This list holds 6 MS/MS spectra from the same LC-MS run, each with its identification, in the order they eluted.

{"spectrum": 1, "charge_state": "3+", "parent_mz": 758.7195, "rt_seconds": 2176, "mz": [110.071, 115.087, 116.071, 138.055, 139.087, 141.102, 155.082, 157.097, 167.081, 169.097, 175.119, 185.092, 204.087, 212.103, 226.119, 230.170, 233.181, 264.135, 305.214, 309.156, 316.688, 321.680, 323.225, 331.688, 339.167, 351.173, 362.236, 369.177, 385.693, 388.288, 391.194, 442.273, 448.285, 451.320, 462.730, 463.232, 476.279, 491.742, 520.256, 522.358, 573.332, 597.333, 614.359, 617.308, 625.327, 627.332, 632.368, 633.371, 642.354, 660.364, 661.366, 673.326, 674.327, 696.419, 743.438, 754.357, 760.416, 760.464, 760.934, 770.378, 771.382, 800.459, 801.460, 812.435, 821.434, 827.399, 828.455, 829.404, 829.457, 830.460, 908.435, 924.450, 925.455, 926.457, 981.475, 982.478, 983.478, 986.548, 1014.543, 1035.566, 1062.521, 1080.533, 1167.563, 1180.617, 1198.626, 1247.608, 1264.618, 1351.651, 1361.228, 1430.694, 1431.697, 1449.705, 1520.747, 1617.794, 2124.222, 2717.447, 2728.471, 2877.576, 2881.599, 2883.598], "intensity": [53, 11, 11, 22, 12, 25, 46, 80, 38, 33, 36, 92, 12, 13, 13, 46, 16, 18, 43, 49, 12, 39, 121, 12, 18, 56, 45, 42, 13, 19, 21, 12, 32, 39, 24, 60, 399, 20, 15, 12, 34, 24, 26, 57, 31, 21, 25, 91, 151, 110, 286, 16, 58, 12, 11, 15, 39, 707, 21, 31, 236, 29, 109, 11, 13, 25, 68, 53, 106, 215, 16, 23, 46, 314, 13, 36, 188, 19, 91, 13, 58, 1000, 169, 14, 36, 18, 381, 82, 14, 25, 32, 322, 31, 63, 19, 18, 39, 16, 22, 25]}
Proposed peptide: [TMTpro]-GNPSPAPSPSPGPGPGPGASER
Est. probability: 0.90
Next best: none
Fragment assignments:
* 175.119 = y1
* 305.214 = whole tag
* 362.236 = b1
* 385.693 = y8^2+
* 391.194 = y3
* 448.285 = a2
* 462.730 = y10^2+
* 476.279 = b2
* 573.332 = b3
* 632.368 = a4
* 642.354 = b4-H2O
* 660.364 = b4
* 673.326 = y7
* 770.378 = y8
* 800.459 = a6
* 827.399 = y9
* 828.455 = b6
* 924.450 = y10
* 981.475 = y11

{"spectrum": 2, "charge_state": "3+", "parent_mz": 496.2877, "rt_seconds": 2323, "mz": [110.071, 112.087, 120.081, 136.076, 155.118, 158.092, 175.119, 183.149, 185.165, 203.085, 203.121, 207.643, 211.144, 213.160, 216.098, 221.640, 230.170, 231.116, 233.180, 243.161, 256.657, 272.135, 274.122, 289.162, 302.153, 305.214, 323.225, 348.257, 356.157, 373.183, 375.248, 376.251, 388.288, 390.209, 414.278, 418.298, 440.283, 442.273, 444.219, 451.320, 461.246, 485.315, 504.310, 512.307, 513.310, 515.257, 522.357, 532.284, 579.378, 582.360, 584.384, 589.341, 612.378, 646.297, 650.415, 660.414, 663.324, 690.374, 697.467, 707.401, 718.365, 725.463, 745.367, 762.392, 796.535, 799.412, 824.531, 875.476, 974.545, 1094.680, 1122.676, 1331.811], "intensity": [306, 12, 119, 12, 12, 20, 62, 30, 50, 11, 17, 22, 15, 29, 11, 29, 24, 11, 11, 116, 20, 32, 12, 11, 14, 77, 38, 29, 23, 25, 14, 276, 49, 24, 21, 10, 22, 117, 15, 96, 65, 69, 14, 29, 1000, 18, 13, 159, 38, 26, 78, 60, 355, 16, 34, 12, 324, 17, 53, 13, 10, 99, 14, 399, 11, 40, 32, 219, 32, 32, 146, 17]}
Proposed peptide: [TMTpro]-AHVIVMAATNR
Est. probability: 0.90
Next best: [TMTpro]-HAVLIQVSC[Carbamidomethyl]R (0.05)
Fragment assignments, taking the likeliest candidate:
* 110.071 = immonium H
* 112.087 = immonium R-NH3
* 158.092 = y1-NH3
* 175.119 = y1
* 185.165 = internal VI-CO
* 203.085 = internal MA
* 203.121 = internal VM-CO
* 213.160 = internal VI
* 216.098 = internal TN
* 231.116 = internal VM
* 272.135 = y2-NH3
* 274.122 = internal MAA
* 289.162 = y2
* 302.153 = internal VMA
* 305.214 = whole tag
* 348.257 = a1
* 373.183 = y3-NH3
* 376.251 = b1
* 390.209 = y3
* 444.219 = y4-NH3
* 461.246 = y4
* 485.315 = a2
* 513.310 = b2
* 515.257 = y5-NH3
* 532.284 = y5
* 584.384 = a3
* 612.378 = b3
* 646.297 = y6-NH3
* 663.324 = y6
* 697.467 = a4
* 725.463 = b4
* 745.367 = y7-NH3
* 762.392 = y7
* 796.535 = a5
* 824.531 = b5
* 875.476 = y8
* 974.545 = y9

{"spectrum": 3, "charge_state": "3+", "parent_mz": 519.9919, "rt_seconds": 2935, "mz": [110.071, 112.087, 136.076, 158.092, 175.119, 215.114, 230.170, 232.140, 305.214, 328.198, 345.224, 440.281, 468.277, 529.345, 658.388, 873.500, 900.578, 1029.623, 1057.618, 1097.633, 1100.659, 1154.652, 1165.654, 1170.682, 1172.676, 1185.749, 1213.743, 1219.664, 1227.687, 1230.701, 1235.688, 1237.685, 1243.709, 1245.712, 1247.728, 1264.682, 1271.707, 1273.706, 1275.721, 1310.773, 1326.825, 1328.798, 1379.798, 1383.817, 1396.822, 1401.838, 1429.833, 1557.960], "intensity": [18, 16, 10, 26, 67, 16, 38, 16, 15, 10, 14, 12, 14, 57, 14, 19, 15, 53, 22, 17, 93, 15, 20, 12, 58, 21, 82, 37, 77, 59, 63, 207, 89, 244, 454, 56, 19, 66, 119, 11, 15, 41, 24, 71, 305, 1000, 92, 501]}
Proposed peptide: [TMTpro]-YK[TMTpro]EALLGR
Est. probability: 0.90
Next best: none
Fragment assignments:
* 112.087 = immonium R-NH3
* 136.076 = immonium Y
* 158.092 = y1-NH3
* 175.119 = y1
* 215.114 = y2-NH3
* 232.140 = y2
* 305.214 = whole tag
* 328.198 = y3-NH3
* 345.224 = y3
* 440.281 = a1
* 468.277 = b1
* 529.345 = y5
* 658.388 = y6
* 900.578 = b2
* 1029.623 = b3
* 1100.659 = b4
* 1185.749 = a5
* 1213.743 = b5
* 1326.825 = b6
* 1557.960 = p

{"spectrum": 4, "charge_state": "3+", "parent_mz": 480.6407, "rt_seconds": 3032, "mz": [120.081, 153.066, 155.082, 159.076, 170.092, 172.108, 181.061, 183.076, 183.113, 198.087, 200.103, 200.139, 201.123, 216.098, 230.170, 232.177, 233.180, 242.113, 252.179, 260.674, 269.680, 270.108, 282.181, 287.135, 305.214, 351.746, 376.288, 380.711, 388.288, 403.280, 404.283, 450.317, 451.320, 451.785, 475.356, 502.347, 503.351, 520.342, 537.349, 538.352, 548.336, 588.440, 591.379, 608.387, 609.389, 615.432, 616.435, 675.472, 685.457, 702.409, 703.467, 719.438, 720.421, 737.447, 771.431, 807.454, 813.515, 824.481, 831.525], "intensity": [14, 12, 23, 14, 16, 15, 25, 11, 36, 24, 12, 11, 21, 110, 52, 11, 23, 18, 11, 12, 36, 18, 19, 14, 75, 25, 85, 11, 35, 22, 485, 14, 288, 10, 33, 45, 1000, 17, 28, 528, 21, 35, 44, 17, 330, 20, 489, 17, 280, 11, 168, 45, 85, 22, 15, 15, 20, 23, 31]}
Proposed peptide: [TMTpro]-VVLSQASK[TMTpro]
Est. probability: 0.99
Next best: none
Fragment assignments:
* 159.076 = internal AS
* 172.108 = internal QA-CO
* 183.113 = internal LS-H2O
* 198.087 = internal SQ-H2O
* 200.103 = internal QA
* 201.123 = internal LS
* 216.098 = internal SQ
* 260.674 = y2-H2O^2+
* 269.680 = y2^2+
* 287.135 = internal SQA
* 305.214 = whole tag
* 376.288 = a1
* 404.283 = b1
* 451.320 = y1
* 475.356 = a2
* 503.351 = b2
* 520.342 = y2-H2O
* 538.352 = y2
* 588.440 = a3
* 591.379 = y3-H2O
* 609.389 = y3
* 616.435 = b3
* 675.472 = a4
* 685.457 = b4-H2O
* 703.467 = b4
* 719.438 = y4-H2O
* 720.421 = y4-NH3
* 737.447 = y4
* 807.454 = y5-NH3
* 813.515 = b5-H2O
* 824.481 = y5
* 831.525 = b5

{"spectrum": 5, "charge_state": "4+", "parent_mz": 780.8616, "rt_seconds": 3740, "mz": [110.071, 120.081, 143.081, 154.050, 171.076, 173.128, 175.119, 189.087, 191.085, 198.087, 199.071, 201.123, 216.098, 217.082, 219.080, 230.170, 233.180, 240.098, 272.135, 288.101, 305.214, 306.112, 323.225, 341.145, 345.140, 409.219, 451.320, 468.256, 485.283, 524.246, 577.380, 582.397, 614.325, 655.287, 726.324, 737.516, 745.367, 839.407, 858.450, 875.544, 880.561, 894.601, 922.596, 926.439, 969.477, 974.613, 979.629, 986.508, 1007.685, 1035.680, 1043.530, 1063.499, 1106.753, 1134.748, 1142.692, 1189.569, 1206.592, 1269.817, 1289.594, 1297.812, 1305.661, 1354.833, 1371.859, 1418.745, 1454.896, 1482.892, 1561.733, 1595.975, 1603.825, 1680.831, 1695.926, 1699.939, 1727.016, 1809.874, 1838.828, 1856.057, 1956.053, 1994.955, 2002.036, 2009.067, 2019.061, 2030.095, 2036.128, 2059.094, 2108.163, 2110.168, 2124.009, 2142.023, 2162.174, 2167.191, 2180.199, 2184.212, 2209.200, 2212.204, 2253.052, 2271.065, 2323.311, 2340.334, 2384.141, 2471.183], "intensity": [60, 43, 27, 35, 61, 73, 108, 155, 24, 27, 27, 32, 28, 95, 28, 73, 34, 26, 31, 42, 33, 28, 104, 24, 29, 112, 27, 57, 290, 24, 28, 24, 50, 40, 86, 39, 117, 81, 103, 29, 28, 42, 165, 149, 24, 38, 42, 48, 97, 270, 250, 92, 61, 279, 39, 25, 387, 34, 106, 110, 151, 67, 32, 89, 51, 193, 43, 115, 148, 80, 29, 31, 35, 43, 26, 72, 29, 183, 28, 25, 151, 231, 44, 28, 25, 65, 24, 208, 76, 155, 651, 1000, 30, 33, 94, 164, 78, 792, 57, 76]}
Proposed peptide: [TMTpro]-SEQSSMSIEFGQESPEHSLAMDFSR
Est. probability: 0.90
Next best: none
Fragment assignments:
* 110.071 = immonium H
* 120.081 = immonium F
* 175.119 = y1
* 305.214 = whole tag
* 409.219 = y3
* 524.246 = y4
* 655.287 = y5
* 726.324 = y6
* 839.407 = y7
* 926.439 = y8
* 1063.499 = y9
* 1289.594 = y11

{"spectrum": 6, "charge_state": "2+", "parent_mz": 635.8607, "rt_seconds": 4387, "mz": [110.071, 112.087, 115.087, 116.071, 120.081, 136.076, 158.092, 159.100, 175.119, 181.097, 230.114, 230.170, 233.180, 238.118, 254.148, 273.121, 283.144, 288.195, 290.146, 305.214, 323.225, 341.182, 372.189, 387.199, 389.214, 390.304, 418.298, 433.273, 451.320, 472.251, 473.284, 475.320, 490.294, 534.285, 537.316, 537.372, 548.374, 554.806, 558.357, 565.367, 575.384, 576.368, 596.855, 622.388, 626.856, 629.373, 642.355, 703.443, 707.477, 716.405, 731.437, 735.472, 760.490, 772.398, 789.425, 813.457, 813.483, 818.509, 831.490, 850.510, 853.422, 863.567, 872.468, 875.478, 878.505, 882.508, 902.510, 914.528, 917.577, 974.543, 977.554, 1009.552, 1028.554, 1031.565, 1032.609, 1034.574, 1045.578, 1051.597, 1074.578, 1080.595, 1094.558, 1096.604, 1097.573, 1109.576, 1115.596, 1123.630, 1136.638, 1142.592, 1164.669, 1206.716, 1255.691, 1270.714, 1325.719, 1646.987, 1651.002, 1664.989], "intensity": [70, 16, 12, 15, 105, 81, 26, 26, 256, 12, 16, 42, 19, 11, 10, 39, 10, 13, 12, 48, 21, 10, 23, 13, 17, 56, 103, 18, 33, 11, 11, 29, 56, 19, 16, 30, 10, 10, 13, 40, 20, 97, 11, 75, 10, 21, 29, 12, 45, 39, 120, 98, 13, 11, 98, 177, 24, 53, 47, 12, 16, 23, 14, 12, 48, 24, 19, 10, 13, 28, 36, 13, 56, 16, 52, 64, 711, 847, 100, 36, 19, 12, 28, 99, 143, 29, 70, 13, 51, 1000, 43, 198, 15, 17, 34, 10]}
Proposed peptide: [TMTpro]-IFGLM[Oxidation]VDR
Est. probability: 0.90
Next best: none
Fragment assignments:
* 112.087 = immonium R-NH3
* 120.081 = immonium F
* 158.092 = y1-NH3
* 175.119 = y1
* 273.121 = y2-NH3
* 290.146 = y2
* 305.214 = whole tag
* 372.189 = y3-NH3
* 389.214 = y3
* 390.304 = a1
* 418.298 = b1
* 472.251 = y4-CH4SO
* 537.372 = a2
* 565.367 = b2
* 622.388 = b3
* 626.856 = p-H2O^2+
* 642.355 = y6-CH4SO
* 707.477 = a4
* 735.472 = b4
* 789.425 = y7-CH4SO
* 818.509 = b5-CH4SO
* 853.422 = y7
* 882.508 = b5
* 917.577 = b6-CH4SO
* 1032.609 = b7-CH4SO
* 1096.604 = b7
* 1270.714 = p

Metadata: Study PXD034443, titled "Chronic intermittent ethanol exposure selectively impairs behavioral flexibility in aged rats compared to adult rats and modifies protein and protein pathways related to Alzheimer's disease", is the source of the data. The sample derives from Rattus norvegicus. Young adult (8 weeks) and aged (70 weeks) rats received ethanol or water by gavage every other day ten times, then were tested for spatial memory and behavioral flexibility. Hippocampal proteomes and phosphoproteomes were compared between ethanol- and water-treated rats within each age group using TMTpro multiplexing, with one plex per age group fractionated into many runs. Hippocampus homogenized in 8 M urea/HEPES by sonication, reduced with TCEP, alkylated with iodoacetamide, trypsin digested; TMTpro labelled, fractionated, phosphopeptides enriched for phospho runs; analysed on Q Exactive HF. Sample conditions: material: hippocampus; time: young adult (8 weeks old at start); tmt mix: ethanol gavage and water gavage rats; fraction: 15. Digestion enzyme: trypsin. Instrument = Q Exactive HF.